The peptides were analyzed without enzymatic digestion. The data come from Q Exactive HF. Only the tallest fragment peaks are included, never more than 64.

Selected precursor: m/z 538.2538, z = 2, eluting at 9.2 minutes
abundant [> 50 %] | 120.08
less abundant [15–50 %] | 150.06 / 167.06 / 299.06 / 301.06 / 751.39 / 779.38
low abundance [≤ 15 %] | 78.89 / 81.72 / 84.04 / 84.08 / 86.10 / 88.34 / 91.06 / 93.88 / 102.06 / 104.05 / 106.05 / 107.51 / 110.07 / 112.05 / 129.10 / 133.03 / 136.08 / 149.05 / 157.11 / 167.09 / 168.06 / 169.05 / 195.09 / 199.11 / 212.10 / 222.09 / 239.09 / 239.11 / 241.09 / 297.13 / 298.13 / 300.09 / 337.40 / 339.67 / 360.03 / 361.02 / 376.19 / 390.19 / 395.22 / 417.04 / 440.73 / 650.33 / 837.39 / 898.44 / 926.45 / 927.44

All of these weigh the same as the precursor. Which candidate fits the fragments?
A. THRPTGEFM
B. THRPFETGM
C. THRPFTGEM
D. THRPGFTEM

Option: A; peptide: THRPTGEFM.

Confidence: strong
Assignments:
120.08	Imm-F
779.38	b7
150.06	y1
751.39	a7
390.19	b7^2+
104.05	Imm-M
297.13	y2
239.11	b2
110.07	Imm-H
395.22	b3
837.39	y7
102.06	Imm-E
650.33	b6
84.04	Imm-E-H2O
926.45	b8
199.11	int(PT)